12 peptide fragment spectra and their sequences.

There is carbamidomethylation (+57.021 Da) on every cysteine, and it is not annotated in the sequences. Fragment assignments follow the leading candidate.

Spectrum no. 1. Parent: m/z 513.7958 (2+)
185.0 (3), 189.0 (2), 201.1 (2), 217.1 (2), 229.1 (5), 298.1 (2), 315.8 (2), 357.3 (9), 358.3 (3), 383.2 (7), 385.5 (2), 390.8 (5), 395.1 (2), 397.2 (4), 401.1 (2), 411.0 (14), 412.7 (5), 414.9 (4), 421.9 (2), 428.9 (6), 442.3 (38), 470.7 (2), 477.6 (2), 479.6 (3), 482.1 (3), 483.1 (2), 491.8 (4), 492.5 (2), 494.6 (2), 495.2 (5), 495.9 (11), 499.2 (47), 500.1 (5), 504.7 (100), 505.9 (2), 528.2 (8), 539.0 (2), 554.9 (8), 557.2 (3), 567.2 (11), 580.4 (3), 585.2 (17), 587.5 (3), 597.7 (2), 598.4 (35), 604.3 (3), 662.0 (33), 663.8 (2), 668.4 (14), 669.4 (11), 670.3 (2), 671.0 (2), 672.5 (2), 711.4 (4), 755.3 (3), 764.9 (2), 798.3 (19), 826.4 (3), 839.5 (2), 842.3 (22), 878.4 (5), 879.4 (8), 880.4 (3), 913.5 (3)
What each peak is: 442.3 y4; 499.2 y5 +G; 598.4 y6 +V; 711.4 y7 +I; 798.3 y8 +S; 913.5 y9 +D; 229.1 b2 +LD; 528.2 b5 +SIV; 585.2 b6 +G; 482.1 y5-NH3; 580.4 y6-H2O; 298.1 b3-H2O; 411.0 b4-H2O; 567.2 b6-H2O; 201.1 a2; 504.7 parent-H2O++; 500.1 y5 M+1
ID: LDSIVGPPTK
How sure: 0.99
Cleavages seen: 6 of 9

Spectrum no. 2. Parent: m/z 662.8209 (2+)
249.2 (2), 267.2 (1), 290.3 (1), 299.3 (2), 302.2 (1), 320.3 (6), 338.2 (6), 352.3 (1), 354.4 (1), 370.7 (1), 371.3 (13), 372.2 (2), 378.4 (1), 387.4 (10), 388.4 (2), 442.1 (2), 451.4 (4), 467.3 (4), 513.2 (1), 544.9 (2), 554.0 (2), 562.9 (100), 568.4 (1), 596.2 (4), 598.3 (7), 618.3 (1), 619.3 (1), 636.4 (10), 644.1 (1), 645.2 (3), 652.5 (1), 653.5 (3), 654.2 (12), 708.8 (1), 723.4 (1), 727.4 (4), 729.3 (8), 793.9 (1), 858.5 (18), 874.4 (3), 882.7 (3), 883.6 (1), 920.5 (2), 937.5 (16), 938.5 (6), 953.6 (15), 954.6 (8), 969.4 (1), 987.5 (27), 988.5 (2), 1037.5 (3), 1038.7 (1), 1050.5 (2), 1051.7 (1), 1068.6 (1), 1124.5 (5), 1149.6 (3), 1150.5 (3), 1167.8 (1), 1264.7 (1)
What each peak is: 451.4 y3 +YLR; 598.3 y4 +F; 729.3 y5 +M; 858.5 y6 +E; 987.5 y7 +E; 1124.5 y8 +H; 562.9 y8++; 338.2 b3 +SIH; 467.3 b4 +E; 596.2 b5 +E; 727.4 b6 +M; 874.4 b7 +F; 1037.5 b8 +Y; 1150.5 b9 +L; 320.3 b3-H2O; 654.2 parent-H2O++; 988.5 y7 M+1; 1038.7 b8 M+1
ID: SIHEEMFYLR
How sure: 0.99
Cleavages seen: 8 of 9

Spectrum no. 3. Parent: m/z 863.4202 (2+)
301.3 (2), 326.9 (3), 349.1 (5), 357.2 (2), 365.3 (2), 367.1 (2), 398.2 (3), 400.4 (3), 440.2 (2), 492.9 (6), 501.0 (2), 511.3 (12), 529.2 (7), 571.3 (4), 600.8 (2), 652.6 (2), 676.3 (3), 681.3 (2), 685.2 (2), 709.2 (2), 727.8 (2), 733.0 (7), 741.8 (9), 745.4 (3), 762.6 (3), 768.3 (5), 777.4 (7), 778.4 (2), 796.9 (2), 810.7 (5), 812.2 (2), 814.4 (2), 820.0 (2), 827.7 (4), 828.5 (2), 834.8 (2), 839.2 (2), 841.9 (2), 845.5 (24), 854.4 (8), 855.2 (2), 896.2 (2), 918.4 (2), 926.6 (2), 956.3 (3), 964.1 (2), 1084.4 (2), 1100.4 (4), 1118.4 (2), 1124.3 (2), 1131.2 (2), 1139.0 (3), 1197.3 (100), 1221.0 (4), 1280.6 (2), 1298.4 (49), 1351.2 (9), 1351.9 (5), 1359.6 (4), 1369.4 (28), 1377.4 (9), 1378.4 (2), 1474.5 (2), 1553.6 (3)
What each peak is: 349.1 y3 +DSK; 839.2 y7; 1100.4 y9 +FN; 1197.3 y10 +P; 1298.4 y11 +T; 1369.4 y12 +A; 685.2 y12++; 741.8 y13++ +L; 1553.6 y14 +A; 777.4 y14++; 357.2 b4; 529.2 b6 +AT; 1377.4 b13; 1351.2 y12-H2O; 511.3 b6-H2O; 1359.6 b13-H2O; 1474.5 b14-H2O; 501.0 a6; 745.4 a8; 854.4 parent-H2O++; 1378.4 b13 M+1
ID: TAALATPFNFDEVDSK
How sure: 0.99
Cleavages seen: 8 of 15

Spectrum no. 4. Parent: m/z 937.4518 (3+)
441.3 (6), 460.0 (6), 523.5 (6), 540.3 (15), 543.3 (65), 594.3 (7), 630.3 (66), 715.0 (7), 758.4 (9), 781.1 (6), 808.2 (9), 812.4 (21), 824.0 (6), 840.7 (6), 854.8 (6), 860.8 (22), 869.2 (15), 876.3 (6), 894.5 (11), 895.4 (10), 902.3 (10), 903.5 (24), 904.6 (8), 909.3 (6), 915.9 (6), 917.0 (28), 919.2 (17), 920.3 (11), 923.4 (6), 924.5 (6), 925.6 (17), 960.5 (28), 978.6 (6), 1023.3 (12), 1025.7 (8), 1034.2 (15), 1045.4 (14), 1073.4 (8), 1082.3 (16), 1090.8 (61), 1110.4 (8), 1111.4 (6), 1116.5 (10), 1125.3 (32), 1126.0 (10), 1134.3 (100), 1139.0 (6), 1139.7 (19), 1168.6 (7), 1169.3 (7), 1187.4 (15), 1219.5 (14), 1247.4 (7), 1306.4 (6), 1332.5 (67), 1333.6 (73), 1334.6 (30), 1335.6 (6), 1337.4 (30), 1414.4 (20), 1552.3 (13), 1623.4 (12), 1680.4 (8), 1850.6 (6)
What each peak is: 543.3 y5; 630.3 y6 +S; 903.5 y8 +CL; 960.5 y9 +G; 1073.4 y10 +L; 594.3 y12++ +GG; 894.5 y18++; 1169.3 y23++; 1219.5 y24++ +T; 1023.3 b9; 1110.4 b10 +S; 812.4 b15++; 869.2 b17++ +GG; 1090.8 b21++; 1134.3 b22++ +S; 1247.4 b24++ +PE; 1332.5 b26++ +GL; 917.0 b18-H2O++; 1125.3 b22-H2O++; 904.6 y8 M+1; 1111.4 b10 M+1
ID: IVCTCFNGASNISQAGGLGCLSPEGLK
How sure: 0.99
Cleavages seen: 12 of 26

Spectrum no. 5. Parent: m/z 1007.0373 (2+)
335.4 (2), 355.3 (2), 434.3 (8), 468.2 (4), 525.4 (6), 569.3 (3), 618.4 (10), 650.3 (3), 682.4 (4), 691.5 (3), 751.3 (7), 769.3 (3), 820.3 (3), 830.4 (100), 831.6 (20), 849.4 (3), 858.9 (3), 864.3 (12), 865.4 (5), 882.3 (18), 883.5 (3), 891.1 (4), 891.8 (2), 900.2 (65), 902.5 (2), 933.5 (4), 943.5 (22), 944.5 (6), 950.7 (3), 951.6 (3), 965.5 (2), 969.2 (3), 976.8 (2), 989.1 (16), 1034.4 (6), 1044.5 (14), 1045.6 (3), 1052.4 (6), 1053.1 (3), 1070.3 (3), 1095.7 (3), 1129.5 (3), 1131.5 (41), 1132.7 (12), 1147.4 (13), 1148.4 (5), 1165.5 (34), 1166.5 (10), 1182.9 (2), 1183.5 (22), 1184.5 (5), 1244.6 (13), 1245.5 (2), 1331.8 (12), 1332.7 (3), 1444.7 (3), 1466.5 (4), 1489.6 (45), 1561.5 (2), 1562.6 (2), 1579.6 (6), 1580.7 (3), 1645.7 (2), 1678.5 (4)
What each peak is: 434.3 y3 +VCR; 618.4 y5 +AI; 830.4 y7 +PD; 943.5 y8 +L; 1044.5 y9 +T; 1131.5 y10 +S; 1244.6 y11 +I; 1331.8 y12 +S; 1444.7 y13 +L; 900.2 y16++ +PQE; 950.7 y17++ +T; 569.3 b5; 682.4 b6 +L; 769.3 b7 +S; 882.3 b8 +I; 1183.5 b11 +STL; 751.3 b7-H2O; 864.3 b8-H2O; 951.6 b9-H2O; 1165.5 b11-H2O; 831.6 y7 M+1; 883.5 b8 M+1; 944.5 y8 M+1; 1045.6 y9 M+1; 1132.7 y10 M+1; 1166.5 b11-H2O M+1; 1184.5 b11 M+1; 1245.5 y11 M+1; 1332.7 y12 M+1
ID: ITPQELSISTLPDAIVCR
How sure: 0.99
Cleavages seen: 11 of 17

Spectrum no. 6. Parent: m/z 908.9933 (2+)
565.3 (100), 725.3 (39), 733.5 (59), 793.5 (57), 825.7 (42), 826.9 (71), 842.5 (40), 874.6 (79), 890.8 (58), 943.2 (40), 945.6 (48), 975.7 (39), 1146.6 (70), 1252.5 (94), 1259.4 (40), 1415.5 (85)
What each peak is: 565.3 y4; 874.6 y7 +PLV; 975.7 y8 +T; 1146.6 y10 +GN; 1259.4 y11 +I; 842.5 b8; 1252.5 b12; 1415.5 b13 +Y
ID: DVTELIGNTPLVYLNR
How sure: 0.90
Cleavages seen: 6 of 15

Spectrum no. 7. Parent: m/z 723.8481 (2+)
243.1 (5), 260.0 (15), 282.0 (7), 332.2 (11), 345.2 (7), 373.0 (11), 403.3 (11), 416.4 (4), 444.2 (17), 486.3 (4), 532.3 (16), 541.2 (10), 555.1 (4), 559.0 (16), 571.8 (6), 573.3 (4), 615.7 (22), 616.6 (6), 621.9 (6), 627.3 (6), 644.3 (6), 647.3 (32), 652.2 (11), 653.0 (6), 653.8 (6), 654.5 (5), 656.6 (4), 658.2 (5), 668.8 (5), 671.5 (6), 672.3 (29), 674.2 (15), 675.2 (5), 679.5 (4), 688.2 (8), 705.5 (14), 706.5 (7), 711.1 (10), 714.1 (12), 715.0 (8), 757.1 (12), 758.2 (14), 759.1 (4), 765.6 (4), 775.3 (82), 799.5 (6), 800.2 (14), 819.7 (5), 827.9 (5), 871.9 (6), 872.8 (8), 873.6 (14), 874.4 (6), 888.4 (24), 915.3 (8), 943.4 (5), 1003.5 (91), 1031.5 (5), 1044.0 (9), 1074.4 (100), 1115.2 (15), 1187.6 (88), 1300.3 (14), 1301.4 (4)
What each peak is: 332.2 y3 +GQK; 403.3 y4 +A; 532.3 y5 +E; 647.3 y6 +D; 775.3 y7 +Q; 888.4 y8 +I; 1003.5 y9 +D; 1074.4 y10 +A; 1187.6 y11 +I; 674.2 y12++ +C; 260.0 b2 +VC; 373.0 b3 +I; 444.2 b4 +A; 672.3 b6 +DI; 800.2 b7 +Q; 915.3 b8 +D; 758.2 y7-NH3; 541.2 b5-H2O; 345.2 a3; 644.3 a6; 759.1 y7-NH3 M+1
ID: VCIADIQDEAGQK
How sure: 0.99
Cleavages seen: 10 of 12

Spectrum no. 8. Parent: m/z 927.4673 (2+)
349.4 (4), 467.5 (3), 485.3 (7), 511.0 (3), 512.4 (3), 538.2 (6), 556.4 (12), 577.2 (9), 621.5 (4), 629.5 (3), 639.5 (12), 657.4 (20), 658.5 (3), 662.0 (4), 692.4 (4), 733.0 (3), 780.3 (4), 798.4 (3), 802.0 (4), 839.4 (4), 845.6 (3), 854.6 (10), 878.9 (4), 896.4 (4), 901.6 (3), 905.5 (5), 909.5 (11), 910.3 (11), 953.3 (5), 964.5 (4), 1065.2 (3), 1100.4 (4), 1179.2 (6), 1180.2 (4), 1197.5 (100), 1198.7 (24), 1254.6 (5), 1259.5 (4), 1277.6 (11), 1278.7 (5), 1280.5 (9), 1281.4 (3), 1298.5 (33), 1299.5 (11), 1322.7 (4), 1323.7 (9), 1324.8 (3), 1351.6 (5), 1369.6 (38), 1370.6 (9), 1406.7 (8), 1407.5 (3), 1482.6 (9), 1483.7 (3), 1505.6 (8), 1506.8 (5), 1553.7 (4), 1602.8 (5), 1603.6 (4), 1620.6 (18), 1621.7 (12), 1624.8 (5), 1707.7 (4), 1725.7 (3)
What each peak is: 577.2 y5; 839.4 y7 +FD; 953.3 y8 +N; 1100.4 y9 +F; 1197.5 y10 +P; 1298.5 y11 +T; 1369.6 y12 +A; 1482.6 y13 +L; 1553.7 y14 +A; 1624.8 y15 +A; 1725.7 y16 +T; 485.3 b5; 556.4 b6 +A; 657.4 b7 +T; 901.6 b9 +PF; 1277.6 b12 +NFD; 1406.7 b13 +E; 1505.6 b14 +V; 1620.6 b15 +D; 1280.5 y11-H2O; 1351.6 y12-H2O; 538.2 b6-H2O; 1259.5 b12-H2O; 1602.8 b15-H2O; 639.5 b12++ or b7-H2O; 854.6 b16++ or y16-H2O++; 658.5 b7 M+1; 1198.7 y10 M+1; 1278.7 b12 M+1; 1281.4 y11-H2O M+1; 1299.5 y11 M+1; 1370.6 y12 M+1; 1407.5 b13 M+1; 1483.7 y13 M+1; 1506.8 b14 M+1; 1621.7 b15 M+1
ID: KTAALATPFNFDEVDSK
How sure: 0.99
Cleavages seen: 14 of 16

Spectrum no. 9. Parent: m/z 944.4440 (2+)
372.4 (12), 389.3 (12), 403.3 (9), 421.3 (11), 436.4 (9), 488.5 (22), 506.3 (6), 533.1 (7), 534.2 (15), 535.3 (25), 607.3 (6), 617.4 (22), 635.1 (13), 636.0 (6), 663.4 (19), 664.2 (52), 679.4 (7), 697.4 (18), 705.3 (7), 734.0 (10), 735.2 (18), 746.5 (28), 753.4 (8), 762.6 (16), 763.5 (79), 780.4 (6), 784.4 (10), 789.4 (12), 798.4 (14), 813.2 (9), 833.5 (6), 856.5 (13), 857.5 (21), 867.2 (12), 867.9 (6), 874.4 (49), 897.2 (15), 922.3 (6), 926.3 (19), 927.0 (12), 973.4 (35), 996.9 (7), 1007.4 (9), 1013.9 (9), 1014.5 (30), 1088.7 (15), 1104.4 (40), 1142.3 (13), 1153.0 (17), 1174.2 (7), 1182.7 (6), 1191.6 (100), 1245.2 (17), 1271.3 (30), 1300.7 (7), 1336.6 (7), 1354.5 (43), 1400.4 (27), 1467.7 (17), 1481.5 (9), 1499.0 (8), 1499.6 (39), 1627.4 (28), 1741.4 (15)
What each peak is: 389.3 y3 +QNK; 488.5 y4 +V; 617.4 y5 +E; 746.5 y6 +E; 874.4 y7 +Q; 973.4 y8 +V; 1104.4 y9 +M; 1191.6 y10 +S; 1354.5 y11 +Y; 1467.7 y12 +L; 798.4 y13++ +Q; 421.3 b3 +YEQ; 534.2 b4 +L; 697.4 b5 +Y; 784.4 b6 +S; 1014.5 b8 +MV; 1142.3 b9 +Q; 1271.3 b10 +E; 1400.4 b11 +E; 1499.6 b12 +V; 1336.6 y11-H2O; 789.4 y13-H2O++; 403.3 b3-H2O; 679.4 b5-H2O; 897.2 b7-H2O; 506.3 a4
ID: YEQLYSMVQEEVQNK
How sure: 0.99
Cleavages seen: 11 of 14

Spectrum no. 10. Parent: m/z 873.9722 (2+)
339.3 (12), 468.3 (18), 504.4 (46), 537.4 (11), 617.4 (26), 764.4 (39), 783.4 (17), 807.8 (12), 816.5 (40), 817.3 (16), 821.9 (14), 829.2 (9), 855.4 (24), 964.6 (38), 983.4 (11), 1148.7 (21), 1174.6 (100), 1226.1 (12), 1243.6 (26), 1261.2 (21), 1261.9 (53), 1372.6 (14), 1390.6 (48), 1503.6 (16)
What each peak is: 504.4 y5; 617.4 y6 +L; 764.4 y7 +F; 964.6 y9 +SL; 1174.6 y11 +PL; 1261.9 y12 +S; 1390.6 y13 +E; 1503.6 y14 +I; 816.5 y15++ +K; 783.4 b7; 983.4 b9 +SL; 1243.6 b11 +FL; 1372.6 y13-H2O; 339.3 b3-H2O; 468.3 b4-H2O
ID: DKIESPLSLFLGGQSR
How sure: 0.99
Cleavages seen: 9 of 15

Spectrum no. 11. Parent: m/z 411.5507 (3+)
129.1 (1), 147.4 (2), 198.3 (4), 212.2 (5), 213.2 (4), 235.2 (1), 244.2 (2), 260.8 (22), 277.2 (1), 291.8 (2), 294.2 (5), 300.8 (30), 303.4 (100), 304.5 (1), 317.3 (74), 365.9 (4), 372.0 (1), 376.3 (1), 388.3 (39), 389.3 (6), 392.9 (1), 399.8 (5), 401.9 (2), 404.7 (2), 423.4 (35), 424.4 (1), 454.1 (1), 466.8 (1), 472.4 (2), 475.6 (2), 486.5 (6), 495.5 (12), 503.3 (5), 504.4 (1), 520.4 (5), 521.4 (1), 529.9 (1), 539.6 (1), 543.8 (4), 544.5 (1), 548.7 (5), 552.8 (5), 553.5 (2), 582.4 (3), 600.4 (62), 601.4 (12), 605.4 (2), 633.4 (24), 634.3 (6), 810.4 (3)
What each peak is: 388.3 y4; 600.4 y6 +PD; 300.8 y6++; 810.4 y8 +PL; 294.2 b2 +HR; 520.4 b4 +EP; 260.8 b4++; 633.4 b5 +L; 317.3 b5++; 423.4 b7++ +PD; 495.5 b9++ +SG; 543.8 b10++ +P; 582.4 y6-H2O; 389.3 y4 M+1; 521.4 b4 M+1; 601.4 y6 M+1; 634.3 b5 M+1
ID: HREPLPDSGPK
How sure: 0.99
Cleavages seen: 7 of 10

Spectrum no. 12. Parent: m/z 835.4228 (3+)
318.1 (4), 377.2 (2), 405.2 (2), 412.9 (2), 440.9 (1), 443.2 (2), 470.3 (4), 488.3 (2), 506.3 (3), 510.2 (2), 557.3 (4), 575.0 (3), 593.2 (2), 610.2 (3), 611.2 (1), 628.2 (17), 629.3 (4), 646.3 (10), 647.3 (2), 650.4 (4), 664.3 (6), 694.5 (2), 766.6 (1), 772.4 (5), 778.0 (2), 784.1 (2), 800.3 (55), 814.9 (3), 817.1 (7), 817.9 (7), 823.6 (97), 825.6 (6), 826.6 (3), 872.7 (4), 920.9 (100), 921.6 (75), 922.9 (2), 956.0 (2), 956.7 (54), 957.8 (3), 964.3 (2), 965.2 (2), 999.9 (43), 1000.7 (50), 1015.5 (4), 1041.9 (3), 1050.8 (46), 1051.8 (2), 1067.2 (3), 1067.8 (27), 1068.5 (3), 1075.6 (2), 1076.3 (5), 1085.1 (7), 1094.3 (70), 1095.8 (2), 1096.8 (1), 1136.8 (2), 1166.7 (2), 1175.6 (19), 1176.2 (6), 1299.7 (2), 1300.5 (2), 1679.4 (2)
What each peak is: 825.6 y8; 1299.7 y12; 650.4 y12++; 772.4 y14++ +ED; 872.7 y16++ +SI; 920.9 y17++ +P; 956.7 y18++ +A; 999.9 y19++ +S; 1050.8 y20++ +T; 1094.3 y21++ +S; 1175.6 y22++ +Y; 318.1 b3 +GPY; 405.2 b4 +S; 506.3 b5 +T; 664.3 b7 +SA; 1085.1 y21-H2O++; 1166.7 y22-H2O++; 488.3 b5-H2O; 646.3 b7-H2O; 1015.5 b20-H2O++; 647.3 b7-H2O M+1; 826.6 y8 M+1; 1300.5 y12 M+1
ID: GPYSTSAPSIEDQAQFPTLGGKPR
How sure: 0.90
Cleavages seen: 10 of 23

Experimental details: Derived from Oryza sativa. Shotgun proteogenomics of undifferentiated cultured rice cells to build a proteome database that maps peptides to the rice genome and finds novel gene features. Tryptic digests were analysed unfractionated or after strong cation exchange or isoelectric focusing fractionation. Peptides were produced with trypsin as the protease. The mass spectrometer used for acquisition was LTQ Orbitrap. Expect fragment mass errors of up to 0.5 m/z.